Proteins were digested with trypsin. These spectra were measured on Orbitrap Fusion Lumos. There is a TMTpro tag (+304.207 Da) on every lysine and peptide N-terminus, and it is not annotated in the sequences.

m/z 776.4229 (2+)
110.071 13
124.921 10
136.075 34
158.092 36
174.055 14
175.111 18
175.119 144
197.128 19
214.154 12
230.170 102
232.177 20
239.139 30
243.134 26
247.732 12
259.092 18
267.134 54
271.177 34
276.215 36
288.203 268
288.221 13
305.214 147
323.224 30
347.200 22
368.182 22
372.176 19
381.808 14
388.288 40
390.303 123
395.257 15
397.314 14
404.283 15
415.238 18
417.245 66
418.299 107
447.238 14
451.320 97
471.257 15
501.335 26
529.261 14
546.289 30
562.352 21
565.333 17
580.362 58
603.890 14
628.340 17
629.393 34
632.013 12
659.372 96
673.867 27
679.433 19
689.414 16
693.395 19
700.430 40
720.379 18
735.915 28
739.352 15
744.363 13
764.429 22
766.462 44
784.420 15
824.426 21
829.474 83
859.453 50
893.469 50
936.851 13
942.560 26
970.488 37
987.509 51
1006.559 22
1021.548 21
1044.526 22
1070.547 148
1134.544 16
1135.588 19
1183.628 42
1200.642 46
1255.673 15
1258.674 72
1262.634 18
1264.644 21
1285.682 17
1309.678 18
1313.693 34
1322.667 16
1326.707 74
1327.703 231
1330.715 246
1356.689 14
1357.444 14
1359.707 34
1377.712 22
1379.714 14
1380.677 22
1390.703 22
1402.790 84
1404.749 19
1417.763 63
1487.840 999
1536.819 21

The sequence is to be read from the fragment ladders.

Converting the precursor at m/z 776.4229 (2+) to neutral mass gives 1550.831 Da.

y series (read from the C-terminus; start 19.018, water plus a proton):
y1 175.119: +156.101 = R
y2 288.203: +113.084 = L/I
y3 417.245: +129.042 = E
y4 546.289: +129.044 = E
y5 659.372: +113.083 = L/I
y7 859.453: +200.081 = possibly A + E, or C + P (order not shown)
y8 987.509: +128.056 = Q
y9 1134.544: +147.035 = M(+15.99)
Last y ion to MH+: 417.29 = L/I with the terminal +304.21

For the b series, read from the N-terminus and start from a proton (1.007):
b1 418.299: +417.292 = L/I with the terminal +304.21
b2 565.333: +147.034 = M(+15.99)
b3 693.395: +128.062 = Q
b4 764.429: +71.034 = A
b5 893.469: +129.040 = E
b6 1006.559: +113.090 = L/I
b8 1264.644: +258.085 = perhaps E + E
From the end of the b ladder to the whole peptide (MH+, less water): 269.18 = possibly L/I + R (order not shown)

The matching sequence is LM[Oxidation]QAEIEELR, which has a calculated mass of 1550.830 Da. The steps do not tell L from I, so the letters chosen there are not shown by the ladders.

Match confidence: 0.99
Peak annotations: 288.203 is y2, 1070.547 is y9-CH4SO, 305.214 is cleaved tag, 175.119 is y1, 390.303 is a1, 418.299 is b1, 659.372 is y5, 829.474 is b5-CH4SO, 417.245 is y3, 987.509 is y8, 893.469 is b5, 859.453 is y7, 1200.642 is b8-CH4SO, 700.430 is b4-CH4SO, 970.488 is y8-NH3, 158.092 is y1-NH3, 629.393 is b3-CH4SO, 1359.707 is b9-H2O, 271.177 is y2-NH3, 546.289 is y4, 942.560 is b6-CH4SO, 501.335 is b2-CH4SO, 764.429 is b4, 1006.559 is b6, 1264.644 is b8, 693.395 is b3, 372.176 is int(EIE), 565.333 is b2, 1134.544 is y9, 529.261 is y4-NH3